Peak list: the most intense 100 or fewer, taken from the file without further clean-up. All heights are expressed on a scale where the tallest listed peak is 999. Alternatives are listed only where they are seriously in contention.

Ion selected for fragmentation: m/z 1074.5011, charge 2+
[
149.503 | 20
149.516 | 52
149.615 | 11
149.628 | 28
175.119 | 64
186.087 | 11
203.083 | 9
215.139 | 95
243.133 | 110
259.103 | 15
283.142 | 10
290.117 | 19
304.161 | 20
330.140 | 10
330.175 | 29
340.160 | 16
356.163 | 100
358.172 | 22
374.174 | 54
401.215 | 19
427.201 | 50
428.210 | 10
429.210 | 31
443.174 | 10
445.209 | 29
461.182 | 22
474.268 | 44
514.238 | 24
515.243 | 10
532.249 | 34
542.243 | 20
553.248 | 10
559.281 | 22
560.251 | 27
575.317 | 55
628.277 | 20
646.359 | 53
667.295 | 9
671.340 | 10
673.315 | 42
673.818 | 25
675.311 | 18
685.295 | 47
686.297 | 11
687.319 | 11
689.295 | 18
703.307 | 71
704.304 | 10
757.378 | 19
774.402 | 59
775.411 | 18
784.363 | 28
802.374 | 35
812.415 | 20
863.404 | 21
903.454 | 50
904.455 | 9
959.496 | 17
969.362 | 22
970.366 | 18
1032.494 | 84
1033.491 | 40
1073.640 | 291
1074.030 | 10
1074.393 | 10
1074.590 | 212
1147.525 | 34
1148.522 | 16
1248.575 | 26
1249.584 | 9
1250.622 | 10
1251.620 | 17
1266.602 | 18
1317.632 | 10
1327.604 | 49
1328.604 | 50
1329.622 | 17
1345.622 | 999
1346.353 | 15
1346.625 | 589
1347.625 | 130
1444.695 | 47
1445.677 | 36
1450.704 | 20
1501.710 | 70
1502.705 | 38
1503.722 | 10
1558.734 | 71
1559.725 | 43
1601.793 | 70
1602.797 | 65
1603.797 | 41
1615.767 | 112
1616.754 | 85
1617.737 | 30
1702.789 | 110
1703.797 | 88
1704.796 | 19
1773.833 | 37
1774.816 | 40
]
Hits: {"RSMASGGGVPTDEEQATGLER": 0.99}
Calculated monoisotopic mass: 2146.9913 Da
Precursor mass error: -1.7 ppm
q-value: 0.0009
Peptide ends: one end was not made by the enzyme
Peak annotations: 1345.622 = y12+, 1346.625 = y12+ isotope, 1347.625 = y12+ 2nd isotope, 1615.767 = y16+, 1702.789 = y17+, 243.133 = int(LE), 215.139 = int(LE-CO), 1703.797 = y17+ isotope, 1032.494 = y9+, 1558.734 = y15+, 1501.710 = y14+, 175.119 = y1+, 774.402 = y7+, 575.317 = y5+, 646.359 = y6+, 1328.604 = y12-NH3+, 903.454 = y8+, 1327.604 = y12-H2O+, 1444.695 = y13+, 474.268 = y4+, 1559.725 = y15+ isotope, 673.315 = y12++, 1033.491 = y9+ isotope, 1502.705 = y14+ isotope, 1773.833 = y18+, 1147.525 = y10+, 1248.575 = y11+, 673.818 = y12++ isotope, 358.172 = int(QATG), 304.161 = y2+, 290.117 = int(SMA), 757.378 = y7-NH3+, 1704.796 = y17+ 2nd isotope, 775.411 = y7+ isotope, 1148.522 = y10+ isotope, 259.103 = int(SGGG), 428.210 = b4-H2O+, 203.083 = int(MA), 1249.584 = y11+ isotope, 904.455 = y8+ isotope

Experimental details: Source species: Mus musculus. Protease for the digest: trypsin. Peptides were fragmented with HCD and the spectra were recorded on Q Exactive Plus.